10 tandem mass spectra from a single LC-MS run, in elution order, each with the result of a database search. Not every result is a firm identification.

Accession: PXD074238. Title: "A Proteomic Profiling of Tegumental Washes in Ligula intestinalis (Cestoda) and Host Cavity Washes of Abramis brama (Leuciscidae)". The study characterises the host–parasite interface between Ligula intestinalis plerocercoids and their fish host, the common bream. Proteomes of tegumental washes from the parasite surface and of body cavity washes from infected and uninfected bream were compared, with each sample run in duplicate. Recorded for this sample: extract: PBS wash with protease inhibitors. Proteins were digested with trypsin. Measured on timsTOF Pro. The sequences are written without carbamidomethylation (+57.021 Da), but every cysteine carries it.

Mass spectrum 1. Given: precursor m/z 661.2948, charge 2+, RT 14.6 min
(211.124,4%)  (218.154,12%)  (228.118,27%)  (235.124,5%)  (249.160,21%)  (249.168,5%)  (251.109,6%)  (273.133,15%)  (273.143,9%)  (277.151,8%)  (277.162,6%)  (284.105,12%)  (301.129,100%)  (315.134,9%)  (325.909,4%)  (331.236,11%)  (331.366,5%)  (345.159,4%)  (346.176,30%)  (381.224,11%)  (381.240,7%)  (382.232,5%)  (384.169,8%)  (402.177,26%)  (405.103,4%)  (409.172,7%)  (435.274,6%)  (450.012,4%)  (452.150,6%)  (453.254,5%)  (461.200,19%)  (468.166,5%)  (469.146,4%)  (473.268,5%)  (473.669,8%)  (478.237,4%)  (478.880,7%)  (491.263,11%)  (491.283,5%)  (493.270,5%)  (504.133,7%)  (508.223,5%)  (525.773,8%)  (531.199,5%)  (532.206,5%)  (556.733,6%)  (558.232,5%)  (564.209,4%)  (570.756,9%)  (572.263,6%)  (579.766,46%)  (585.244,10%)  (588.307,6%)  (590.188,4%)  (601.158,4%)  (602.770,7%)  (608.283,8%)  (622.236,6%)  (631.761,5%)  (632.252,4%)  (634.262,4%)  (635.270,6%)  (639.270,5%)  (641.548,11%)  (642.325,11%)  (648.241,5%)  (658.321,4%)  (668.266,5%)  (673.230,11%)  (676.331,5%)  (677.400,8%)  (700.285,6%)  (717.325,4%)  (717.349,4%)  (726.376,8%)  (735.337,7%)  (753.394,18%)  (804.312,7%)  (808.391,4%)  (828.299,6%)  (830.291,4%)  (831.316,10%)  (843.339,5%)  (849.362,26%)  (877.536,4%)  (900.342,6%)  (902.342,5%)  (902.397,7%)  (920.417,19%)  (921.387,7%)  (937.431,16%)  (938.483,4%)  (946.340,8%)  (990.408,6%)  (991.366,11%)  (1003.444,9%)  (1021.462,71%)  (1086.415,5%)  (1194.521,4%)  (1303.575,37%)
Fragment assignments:
| m/z | ion |
|---|---|
| 301.129 | b_2 |
| 1021.462 | y_9 |
| 579.766 | y_10²⁺ |
| 849.362 | y_7 |
| 402.177 | b_3 |
| 920.417 | y_8 |
| 273.133 | a_2 |
| 218.154 | y_2 |
| 491.263 | y_4 |
| 331.236 | y_3 |
| 991.366 | b_8 |
| 831.316 | b_7 |
| 570.756 | y_10-H2O²⁺ |
| 1003.444 | y_9-H2O |
| 384.169 | b_3-H2O |
| 902.397 | y_8-H2O |
| 735.337 | y_6 |
| 1086.415 | b_9-H2O |
| 717.325 | y_6-H2O |
| 345.159 | CIA internal |
Best hit: YHTANEDCIAK (99%)
Mods: only the fixed ones
Monoisotopic mass: 1320.5769 Da

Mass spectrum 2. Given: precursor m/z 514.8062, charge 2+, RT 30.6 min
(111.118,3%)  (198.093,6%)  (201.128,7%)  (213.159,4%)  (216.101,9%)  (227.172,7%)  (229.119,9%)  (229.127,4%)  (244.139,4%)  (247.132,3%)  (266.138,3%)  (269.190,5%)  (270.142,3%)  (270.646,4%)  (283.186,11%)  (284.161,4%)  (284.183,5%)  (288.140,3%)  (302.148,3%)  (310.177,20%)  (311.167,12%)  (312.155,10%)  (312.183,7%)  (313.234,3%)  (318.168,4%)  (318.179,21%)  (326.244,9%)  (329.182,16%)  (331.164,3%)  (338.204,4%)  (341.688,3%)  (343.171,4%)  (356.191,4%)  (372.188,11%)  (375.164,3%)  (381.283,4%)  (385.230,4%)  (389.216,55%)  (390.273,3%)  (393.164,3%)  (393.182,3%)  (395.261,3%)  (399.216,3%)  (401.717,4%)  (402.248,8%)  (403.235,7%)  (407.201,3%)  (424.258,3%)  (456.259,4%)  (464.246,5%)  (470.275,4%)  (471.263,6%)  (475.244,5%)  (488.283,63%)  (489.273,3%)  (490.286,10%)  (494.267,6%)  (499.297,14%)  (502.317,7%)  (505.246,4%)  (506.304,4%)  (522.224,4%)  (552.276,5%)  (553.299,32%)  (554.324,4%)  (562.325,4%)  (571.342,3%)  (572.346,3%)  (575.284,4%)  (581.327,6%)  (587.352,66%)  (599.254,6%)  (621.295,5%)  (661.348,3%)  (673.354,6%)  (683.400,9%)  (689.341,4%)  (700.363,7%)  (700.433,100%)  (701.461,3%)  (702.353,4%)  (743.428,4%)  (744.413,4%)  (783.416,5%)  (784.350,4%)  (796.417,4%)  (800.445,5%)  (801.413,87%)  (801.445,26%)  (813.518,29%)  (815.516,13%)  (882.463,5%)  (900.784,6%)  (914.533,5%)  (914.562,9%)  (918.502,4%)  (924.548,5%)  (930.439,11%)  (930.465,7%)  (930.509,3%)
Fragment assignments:
| m/z | ion |
|---|---|
| 700.433 | y_7 |
| 587.352 | y_6 |
| 488.283 | y_5 |
| 389.216 | y_4 |
| 813.518 | y_8 |
| 318.179 | y_3 |
| 329.182 | b_3 |
| 311.167 | b_3-H2O |
| 372.188 | y_4-NH3 |
| 312.155 | b_3-NH3 |
| 914.562 | y_9 |
| 326.244 | IIV internal |
| 216.101 | b_2 |
| 683.400 | y_7-NH3 |
| 471.263 | y_5-NH3 |
| 213.159 | IV internal |
| 506.304 | p-NH3²⁺ |
| 424.258 | b_4-H2O |
Best hit: NTIIVVAGNK (99%)
Mods: none
Monoisotopic mass: 1027.6026 Da

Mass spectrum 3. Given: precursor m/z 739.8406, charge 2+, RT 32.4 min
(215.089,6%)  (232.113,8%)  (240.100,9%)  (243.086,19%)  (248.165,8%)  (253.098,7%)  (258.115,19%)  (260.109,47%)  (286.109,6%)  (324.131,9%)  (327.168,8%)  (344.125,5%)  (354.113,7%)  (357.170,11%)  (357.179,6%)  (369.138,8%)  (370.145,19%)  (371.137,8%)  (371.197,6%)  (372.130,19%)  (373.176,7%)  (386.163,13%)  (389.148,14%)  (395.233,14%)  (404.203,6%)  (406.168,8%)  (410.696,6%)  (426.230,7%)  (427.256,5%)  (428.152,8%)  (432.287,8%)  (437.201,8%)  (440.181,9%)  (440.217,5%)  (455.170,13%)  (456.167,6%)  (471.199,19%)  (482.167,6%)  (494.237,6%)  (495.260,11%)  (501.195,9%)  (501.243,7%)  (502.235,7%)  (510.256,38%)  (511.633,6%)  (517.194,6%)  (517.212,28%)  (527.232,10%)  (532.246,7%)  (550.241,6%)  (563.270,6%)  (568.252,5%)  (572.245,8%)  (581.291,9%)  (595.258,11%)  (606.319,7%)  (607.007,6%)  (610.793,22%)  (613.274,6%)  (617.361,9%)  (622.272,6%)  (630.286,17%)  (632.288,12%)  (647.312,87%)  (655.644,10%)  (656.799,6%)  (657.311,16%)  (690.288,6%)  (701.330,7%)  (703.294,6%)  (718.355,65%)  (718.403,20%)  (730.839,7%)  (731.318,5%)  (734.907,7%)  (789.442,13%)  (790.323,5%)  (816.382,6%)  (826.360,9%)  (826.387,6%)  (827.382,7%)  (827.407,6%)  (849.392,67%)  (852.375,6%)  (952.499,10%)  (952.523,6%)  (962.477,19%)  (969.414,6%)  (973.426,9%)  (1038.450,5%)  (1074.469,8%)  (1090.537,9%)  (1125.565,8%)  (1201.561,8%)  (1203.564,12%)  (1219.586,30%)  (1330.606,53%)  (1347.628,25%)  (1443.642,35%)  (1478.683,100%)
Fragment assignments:
| m/z | ion |
|---|---|
| 1478.683 | p |
| 647.312 | y_5 |
| 849.392 | y_7 |
| 718.355 | y_6 |
| 1330.606 | y_11-NH3 |
| 260.109 | b_2 |
| 510.256 | y_4 |
| 1219.586 | y_10 |
| 517.212 | b_4 |
| 1347.628 | y_11 |
| 471.199 | AHDF internal |
| 962.477 | y_8 |
| 372.130 | b_3-NH3 |
| 630.286 | b_5 |
| 389.148 | b_3 |
| 395.233 | y_3 |
| 455.170 | MAHD internal |
| 1090.537 | y_9 |
| 324.131 | AHD internal |
| 371.137 | b_3-H2O |
| 1201.561 | y_10-H2O |
| 232.113 | a_2 |
| 248.165 | y_2 |
| 730.839 | p-H2O²⁺ |
| 701.330 | y_6-NH3 |
| 502.235 | EQLM internal |
| 613.274 | b_5-NH3 |
| 969.414 | b_8 |
| 731.318 | p-NH3²⁺ |
Best hit: MQEQLMAHDFTK (99%)
Mods: none
Monoisotopic mass: 1477.6694 Da

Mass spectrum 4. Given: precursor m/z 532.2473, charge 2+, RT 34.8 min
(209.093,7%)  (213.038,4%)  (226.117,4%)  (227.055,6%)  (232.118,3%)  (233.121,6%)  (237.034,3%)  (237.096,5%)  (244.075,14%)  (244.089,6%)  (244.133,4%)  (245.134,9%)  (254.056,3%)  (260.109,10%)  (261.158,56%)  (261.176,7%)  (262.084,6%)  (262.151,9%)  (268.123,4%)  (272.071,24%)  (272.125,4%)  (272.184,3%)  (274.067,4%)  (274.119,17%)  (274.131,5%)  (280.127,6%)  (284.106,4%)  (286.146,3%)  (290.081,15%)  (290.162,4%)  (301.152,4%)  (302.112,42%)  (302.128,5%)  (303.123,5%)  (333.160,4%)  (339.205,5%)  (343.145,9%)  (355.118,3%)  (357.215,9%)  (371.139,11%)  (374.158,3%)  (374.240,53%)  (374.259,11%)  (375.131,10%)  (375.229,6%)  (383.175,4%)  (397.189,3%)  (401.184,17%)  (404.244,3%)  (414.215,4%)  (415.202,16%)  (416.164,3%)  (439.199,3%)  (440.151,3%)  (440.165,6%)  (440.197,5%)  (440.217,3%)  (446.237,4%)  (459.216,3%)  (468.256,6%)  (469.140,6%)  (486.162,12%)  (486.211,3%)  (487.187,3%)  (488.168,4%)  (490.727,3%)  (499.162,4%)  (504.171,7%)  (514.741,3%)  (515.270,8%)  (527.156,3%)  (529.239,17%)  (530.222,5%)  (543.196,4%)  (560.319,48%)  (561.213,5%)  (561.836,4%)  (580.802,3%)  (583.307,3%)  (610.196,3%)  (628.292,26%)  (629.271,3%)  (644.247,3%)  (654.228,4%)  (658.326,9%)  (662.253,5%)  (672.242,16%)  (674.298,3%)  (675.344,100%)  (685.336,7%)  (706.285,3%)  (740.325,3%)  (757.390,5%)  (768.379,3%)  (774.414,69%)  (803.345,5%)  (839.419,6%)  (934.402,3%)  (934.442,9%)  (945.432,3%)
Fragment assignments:
| m/z | ion |
|---|---|
| 675.344 | y_5 |
| 774.414 | y_6 |
| 261.158 | y_2 |
| 374.240 | y_3 |
| 560.319 | y_4 |
| 302.112 | DW internal |
| 272.071 | b_2-H2O |
| 529.239 | DWLN internal |
| 401.184 | VDW internal |
| 274.119 | DW-CO internal |
| 672.242 | b_5-H2O |
| 290.081 | b_2 |
| 486.162 | b_4-H2O |
| 371.139 | b_3-H2O |
| 375.131 | CVD internal |
| 357.215 | y_3-NH3 |
| 934.442 | y_7 |
| 658.326 | y_5-NH3 |
| 504.171 | b_4 |
| 262.084 | a_2 |
| 561.213 | CVDW internal |
| 757.390 | y_6-NH3 |
| 803.345 | b_6 |
| 244.133 | y_2-NH3 |
| 414.215 | WLN internal |
| 459.216 | y_7-NH3²⁺ |
Best hit: ECVDWLNK (99%)
Mods: only the fixed ones
Monoisotopic mass: 1062.4804 Da

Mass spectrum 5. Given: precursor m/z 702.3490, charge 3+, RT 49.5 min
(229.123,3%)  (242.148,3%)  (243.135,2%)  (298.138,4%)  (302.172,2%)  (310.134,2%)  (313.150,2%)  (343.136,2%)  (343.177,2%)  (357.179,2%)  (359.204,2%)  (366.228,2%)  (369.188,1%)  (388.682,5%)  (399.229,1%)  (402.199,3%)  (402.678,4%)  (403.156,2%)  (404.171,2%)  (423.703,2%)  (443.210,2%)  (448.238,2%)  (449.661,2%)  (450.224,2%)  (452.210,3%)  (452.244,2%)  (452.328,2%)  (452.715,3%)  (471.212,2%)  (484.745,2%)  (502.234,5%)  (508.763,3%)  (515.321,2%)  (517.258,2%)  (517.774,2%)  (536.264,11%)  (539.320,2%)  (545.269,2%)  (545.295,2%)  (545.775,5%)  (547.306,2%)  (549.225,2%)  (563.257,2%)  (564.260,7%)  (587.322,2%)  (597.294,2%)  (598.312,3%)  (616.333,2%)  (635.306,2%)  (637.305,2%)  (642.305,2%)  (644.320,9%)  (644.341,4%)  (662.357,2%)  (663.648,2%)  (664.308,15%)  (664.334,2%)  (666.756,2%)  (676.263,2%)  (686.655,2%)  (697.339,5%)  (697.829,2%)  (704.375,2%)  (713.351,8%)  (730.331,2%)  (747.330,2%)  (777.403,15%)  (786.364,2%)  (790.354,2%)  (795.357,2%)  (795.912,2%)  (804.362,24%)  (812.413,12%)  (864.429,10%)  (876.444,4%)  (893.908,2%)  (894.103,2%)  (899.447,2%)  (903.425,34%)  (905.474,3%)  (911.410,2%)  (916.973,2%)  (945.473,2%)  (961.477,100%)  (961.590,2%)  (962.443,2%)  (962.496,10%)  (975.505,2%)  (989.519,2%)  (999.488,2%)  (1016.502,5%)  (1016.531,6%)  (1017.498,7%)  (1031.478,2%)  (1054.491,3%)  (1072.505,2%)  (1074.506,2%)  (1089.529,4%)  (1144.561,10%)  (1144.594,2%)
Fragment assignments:
| m/z | ion |
|---|---|
| 961.477 | y_8 |
| 903.425 | y_16²⁺ |
| 1144.561 | b_11 |
| 1016.502 | b_10 |
| 1089.529 | y_9 |
| 545.269 | y_9²⁺ |
| 945.473 | b_9 |
| 1072.505 | y_9-NH3 |
| 243.135 | b_2 |
| 999.488 | b_10-NH3 |
Best hit: LEGM(+15.99)LAQSVAQQYHMAGVR (50%) / something else (50%)

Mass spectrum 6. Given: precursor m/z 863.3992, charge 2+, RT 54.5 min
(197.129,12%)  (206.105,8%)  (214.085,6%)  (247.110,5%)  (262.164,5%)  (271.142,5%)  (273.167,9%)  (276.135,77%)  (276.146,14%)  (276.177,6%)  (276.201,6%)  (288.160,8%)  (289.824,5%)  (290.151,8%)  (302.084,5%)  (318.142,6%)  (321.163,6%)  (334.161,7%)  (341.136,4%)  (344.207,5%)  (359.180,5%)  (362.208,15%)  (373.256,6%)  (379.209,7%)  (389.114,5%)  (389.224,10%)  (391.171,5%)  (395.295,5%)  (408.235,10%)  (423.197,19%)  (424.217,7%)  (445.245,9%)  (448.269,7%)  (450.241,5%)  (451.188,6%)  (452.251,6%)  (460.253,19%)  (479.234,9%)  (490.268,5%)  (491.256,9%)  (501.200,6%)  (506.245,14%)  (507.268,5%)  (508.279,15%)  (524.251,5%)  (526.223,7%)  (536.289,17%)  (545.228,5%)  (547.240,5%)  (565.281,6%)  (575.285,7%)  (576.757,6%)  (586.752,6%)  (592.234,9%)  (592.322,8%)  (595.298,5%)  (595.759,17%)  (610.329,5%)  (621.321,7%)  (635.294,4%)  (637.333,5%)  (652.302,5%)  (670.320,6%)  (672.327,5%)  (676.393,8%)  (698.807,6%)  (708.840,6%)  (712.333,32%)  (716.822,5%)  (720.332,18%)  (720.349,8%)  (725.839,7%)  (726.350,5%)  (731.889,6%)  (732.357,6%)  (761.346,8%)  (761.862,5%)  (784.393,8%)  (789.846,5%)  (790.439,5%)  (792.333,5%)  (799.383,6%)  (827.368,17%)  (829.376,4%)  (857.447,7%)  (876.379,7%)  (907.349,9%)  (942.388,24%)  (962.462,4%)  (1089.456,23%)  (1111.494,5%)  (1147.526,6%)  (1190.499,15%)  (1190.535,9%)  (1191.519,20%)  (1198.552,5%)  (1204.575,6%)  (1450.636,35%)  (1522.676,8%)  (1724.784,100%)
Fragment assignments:
| m/z | ion |
|---|---|
| 276.135 | b_3 |
| 1450.636 | y_12 |
| 712.333 | y_6 |
| 942.388 | y_8 |
| 1089.456 | y_9 |
| 460.253 | y_4 |
| 423.197 | b_4 |
| 827.368 | y_7 |
| 536.289 | b_5 |
| 595.759 | y_10²⁺ |
| 1190.499 | y_10 |
| 362.208 | FIT internal |
| 761.346 | y_13²⁺ |
| 290.151 | y_2 |
| 784.393 | b_7 |
| 725.839 | y_12²⁺ |
| 575.285 | y_5 |
| 586.752 | y_10-H2O²⁺ |
| 652.302 | y_11²⁺ |
| 545.228 | y_9²⁺ |
| 637.333 | b_6 |
| 716.822 | y_12-H2O²⁺ |
Best hit: GFAFITFDDHDAVDR (99%)
Mods: none
Monoisotopic mass: 1724.7794 Da

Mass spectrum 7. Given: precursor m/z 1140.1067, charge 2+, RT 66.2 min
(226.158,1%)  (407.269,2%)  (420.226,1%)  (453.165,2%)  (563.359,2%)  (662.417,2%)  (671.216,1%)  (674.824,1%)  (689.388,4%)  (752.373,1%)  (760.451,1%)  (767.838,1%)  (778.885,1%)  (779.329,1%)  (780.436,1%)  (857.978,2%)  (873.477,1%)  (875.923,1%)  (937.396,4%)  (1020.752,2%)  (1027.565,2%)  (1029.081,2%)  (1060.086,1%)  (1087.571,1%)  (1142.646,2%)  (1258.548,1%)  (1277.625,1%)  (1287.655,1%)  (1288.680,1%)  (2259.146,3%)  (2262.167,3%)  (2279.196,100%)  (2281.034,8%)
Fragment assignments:
| m/z | ion |
|---|---|
| 2279.196 | p |
| 937.396 | b_9 |
| 662.417 | y_6 |
| 779.329 | b_7 |
Best hit: YPNFGEAASKPDGLAVVGVFLK (60%) / something else (40%)

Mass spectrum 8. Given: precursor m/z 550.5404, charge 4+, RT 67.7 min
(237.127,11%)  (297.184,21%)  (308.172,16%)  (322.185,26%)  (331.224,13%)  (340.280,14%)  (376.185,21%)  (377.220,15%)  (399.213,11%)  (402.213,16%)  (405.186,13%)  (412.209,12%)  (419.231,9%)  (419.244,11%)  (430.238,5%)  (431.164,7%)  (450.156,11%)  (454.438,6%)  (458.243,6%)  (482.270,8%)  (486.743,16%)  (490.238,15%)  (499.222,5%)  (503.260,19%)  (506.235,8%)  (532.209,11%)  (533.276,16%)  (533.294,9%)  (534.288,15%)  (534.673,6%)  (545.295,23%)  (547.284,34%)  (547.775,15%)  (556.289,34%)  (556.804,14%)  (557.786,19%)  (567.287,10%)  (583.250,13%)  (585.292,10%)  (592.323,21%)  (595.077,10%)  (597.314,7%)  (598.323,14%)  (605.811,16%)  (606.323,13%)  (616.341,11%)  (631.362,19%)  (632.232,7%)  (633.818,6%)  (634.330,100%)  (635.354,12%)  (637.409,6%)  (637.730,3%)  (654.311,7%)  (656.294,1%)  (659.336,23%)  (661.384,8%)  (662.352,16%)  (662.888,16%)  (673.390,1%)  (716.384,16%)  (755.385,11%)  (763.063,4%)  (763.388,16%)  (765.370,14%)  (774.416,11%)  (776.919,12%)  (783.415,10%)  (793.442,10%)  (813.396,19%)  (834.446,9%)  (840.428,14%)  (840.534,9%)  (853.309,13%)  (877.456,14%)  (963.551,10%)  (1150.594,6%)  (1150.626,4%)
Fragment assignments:
| m/z | ion |
|---|---|
| 634.330 | y_5 |
| 547.284 | b_9-H2O²⁺ |
| 556.289 | b_9²⁺ |
| 322.185 | y_2 |
| 402.213 | y_3-NH3 |
| 533.276 | y_4 |
| 662.352 | b_11²⁺ |
| 605.811 | b_10²⁺ |
| 763.388 | y_6 |
| 547.775 | b_9-NH3²⁺ |
| 877.456 | y_15-H2O²⁺ |
| 419.244 | y_3 |
| 774.416 | b_13-H2O²⁺ |
| 783.415 | b_13²⁺ |
| 597.314 | b_10-NH3²⁺ |
Best hit: RRDPELWASVLLETNPFR (90%)
Mods: none
Monoisotopic mass: 2198.1596 Da

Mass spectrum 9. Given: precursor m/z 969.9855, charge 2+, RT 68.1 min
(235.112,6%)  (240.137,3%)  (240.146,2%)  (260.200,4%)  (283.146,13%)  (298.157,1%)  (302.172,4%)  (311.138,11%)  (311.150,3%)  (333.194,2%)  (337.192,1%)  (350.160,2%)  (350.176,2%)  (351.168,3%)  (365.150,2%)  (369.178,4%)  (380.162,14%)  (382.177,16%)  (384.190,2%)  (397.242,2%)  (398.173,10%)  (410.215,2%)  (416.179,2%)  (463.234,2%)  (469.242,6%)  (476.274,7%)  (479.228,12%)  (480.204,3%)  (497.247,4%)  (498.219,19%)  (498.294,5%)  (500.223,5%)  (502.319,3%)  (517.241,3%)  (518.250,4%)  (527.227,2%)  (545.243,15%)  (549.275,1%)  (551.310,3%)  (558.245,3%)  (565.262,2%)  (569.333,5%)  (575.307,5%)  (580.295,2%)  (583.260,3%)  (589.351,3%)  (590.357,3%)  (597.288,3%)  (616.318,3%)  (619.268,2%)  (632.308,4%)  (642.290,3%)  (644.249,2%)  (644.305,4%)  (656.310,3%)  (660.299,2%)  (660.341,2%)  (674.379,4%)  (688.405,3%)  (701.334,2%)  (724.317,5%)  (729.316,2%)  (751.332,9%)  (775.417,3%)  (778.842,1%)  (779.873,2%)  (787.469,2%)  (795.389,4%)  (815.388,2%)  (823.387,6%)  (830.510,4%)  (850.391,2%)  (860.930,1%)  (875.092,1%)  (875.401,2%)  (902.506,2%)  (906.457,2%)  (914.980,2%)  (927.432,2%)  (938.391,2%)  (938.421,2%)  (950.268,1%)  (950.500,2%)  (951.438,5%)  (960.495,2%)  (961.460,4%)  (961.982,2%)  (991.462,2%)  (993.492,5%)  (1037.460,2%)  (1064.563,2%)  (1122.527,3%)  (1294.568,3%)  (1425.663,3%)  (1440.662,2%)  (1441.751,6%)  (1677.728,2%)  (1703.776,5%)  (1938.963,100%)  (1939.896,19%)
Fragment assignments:
| m/z | ion |
|---|---|
| 1938.963 | p |
| 498.219 | b_4 |
| 1441.751 | y_12 |
| 823.387 | b_7 |
| 724.317 | b_6 |
| 961.460 | p-NH3²⁺ |
| 369.178 | b_3 |
| 795.389 | a_7 |
| 260.200 | y_2 |
| 351.168 | b_3-H2O |
| 240.137 | b_2 |
| 502.319 | y_4 |
| 480.204 | b_4-H2O |
| 688.405 | y_5 |
| 902.506 | y_7 |
| 1037.460 | b_9 |
| 787.469 | y_6 |
| 938.421 | b_8 |
Best hit: (-17.03)-QKEEPEVDVDVWEILK (90%)
Mods: cyclisation to pyroglutamate on the N-terminus
Monoisotopic mass: 1937.9622 Da

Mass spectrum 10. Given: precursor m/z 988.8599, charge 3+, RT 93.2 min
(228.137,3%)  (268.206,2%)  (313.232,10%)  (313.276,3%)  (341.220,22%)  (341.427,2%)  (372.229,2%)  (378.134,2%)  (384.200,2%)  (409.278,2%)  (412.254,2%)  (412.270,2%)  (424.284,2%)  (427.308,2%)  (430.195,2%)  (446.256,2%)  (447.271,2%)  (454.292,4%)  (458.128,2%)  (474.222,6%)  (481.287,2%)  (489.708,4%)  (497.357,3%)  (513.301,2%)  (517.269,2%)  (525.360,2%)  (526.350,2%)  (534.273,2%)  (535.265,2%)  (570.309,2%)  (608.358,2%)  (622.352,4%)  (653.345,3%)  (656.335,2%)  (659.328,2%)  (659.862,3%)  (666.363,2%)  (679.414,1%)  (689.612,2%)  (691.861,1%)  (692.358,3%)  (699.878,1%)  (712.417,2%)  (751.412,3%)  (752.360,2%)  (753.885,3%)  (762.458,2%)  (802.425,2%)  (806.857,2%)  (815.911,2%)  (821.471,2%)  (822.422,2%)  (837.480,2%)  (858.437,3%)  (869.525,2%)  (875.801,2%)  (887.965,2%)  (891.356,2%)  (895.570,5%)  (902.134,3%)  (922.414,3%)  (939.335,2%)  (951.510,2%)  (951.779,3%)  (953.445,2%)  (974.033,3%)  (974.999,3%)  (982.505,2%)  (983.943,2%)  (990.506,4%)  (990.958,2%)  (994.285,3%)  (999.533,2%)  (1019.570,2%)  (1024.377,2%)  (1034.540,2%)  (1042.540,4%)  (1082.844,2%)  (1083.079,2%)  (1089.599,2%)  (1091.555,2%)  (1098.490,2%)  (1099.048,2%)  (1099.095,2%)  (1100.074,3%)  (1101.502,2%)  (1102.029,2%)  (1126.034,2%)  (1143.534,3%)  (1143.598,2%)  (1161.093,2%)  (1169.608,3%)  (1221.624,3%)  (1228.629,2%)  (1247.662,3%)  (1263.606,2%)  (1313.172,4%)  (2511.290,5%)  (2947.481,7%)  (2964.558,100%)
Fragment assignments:
| m/z | ion |
|---|---|
| 341.220 | b_4 |
| 2511.290 | y_24 |
| 990.506 | y_19-NH3²⁺ |
| 622.352 | b_7-NH3 |
| 1042.540 | y_20²⁺ |
| 228.137 | b_3 |
| 751.412 | b_8-NH3 |
| 446.256 | y_4 |
| 802.425 | y_7 |
| 951.510 | b_10-NH3 |
| 1099.095 | y_21²⁺ |
| 887.965 | b_18²⁺ |
| 699.878 | y_13²⁺ |
Best hit: IGGILANELSVDEAALHAAVFAINEAIDK (90%)
Mods: none
Monoisotopic mass: 2963.5604 Da